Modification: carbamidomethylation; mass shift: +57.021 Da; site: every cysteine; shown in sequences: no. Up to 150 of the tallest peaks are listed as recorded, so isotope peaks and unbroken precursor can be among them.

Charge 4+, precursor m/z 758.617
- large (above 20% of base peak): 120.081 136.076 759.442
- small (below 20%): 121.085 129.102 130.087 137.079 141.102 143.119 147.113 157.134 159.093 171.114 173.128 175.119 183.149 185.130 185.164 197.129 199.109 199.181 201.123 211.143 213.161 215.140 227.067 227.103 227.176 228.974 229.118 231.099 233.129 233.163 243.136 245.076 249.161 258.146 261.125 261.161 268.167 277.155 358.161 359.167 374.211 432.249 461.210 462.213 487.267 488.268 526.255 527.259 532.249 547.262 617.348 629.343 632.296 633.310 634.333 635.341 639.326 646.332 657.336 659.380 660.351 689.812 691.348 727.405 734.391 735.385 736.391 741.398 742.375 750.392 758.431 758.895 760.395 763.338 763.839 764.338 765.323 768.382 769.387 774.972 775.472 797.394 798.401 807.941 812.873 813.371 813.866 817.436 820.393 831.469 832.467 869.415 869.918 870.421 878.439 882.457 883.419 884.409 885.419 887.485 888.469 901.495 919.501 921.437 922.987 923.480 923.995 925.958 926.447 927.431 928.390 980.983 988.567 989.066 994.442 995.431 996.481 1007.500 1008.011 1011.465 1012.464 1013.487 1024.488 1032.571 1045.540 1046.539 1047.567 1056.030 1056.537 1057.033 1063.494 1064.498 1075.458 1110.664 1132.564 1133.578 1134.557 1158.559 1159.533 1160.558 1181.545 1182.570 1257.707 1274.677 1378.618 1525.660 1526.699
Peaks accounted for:
175.119 y1 +R
487.267 y4 +PQS
634.333 y5 +F
797.394 y6 +Y
926.447 y7 +E
1063.494 y8 +H
532.249 y8²⁺
1134.557 y9 +A
632.296 y10²⁺ +E
1378.618 y11 +D
689.812 y11²⁺
1525.660 y12 +F
763.338 y12²⁺
812.873 y13²⁺ +V
869.415 y14²⁺ +L
925.958 y15²⁺ +L
1007.500 y16²⁺ +Y
1056.030 y17²⁺ +P
691.348 b6
820.393 b7 +E
921.437 b8 +T
1181.545 b10 +PY
374.211 internal PYL
120.081 F immonium
136.076 Y immonium
121.085 F immonium iso1
137.079 Y immonium iso1
488.268 y4 iso1
635.341 y5 iso1
763.839 y12²⁺ iso1
764.338 y12²⁺ iso2
798.401 y6 iso1
813.371 y13²⁺ iso1
813.866 y13²⁺ iso2
869.918 y14²⁺ iso1
870.421 y14²⁺ iso2
1056.537 y17²⁺ iso1
1057.033 y17²⁺ iso2
1064.498 y8 iso1
Likeliest peptide: YKNEGVETPYLLVFDEAHEYFPQSR [0.99]
PTMs: none; Molecular formula: C140H199N33O43; Share of listed intensity explained: 33%; Bond coverage: 17 of 24; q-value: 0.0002; Residues whose order the peaks leave open: Y1-V6, P22-S24

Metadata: Proteins were digested with trypsin. The spectra come from Orbitrap Exploris 480, and fragmentation was by HCD.